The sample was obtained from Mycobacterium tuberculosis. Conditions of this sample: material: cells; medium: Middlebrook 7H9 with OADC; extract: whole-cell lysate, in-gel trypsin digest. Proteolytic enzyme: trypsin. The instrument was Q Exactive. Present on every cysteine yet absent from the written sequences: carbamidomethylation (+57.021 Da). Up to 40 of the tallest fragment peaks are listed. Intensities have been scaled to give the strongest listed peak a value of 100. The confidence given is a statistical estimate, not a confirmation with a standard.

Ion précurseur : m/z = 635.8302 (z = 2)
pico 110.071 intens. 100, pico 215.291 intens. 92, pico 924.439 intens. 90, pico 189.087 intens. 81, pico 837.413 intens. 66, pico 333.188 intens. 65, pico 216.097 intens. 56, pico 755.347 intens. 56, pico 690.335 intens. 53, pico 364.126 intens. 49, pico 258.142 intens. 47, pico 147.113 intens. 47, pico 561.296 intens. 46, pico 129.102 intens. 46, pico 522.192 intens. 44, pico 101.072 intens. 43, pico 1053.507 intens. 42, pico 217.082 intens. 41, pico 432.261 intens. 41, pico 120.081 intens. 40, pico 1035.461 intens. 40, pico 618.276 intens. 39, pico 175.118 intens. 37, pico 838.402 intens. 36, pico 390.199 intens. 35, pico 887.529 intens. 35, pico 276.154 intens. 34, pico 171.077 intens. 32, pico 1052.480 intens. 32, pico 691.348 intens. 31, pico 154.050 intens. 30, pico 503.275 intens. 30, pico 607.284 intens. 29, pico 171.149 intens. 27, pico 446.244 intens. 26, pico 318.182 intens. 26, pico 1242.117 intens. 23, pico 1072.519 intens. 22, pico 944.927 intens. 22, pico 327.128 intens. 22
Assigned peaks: 175.118 y1, 446.244 y4, 618.276 y6, 755.347 y7, 1072.519 y10, 318.182 b6-H2O(2+), 171.149 a2, 110.071 imm. H, 120.081 imm. F
Candidate sequences:
* VVFAVHGDAAER: 0.90
Modified residues: none; Chemical formula: C56H87N17O17; Monoisotopic mass: 1269.6466 Da; Error: -0.6 ppm; Share of listed intensity explained: 21%; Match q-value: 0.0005; From protein: Uncharacterized protein Rv1899c (Rv1899c, P9WK29); Taxon: Mycobacterium tuberculosis; Precursor neutral mass: 1269.646 Da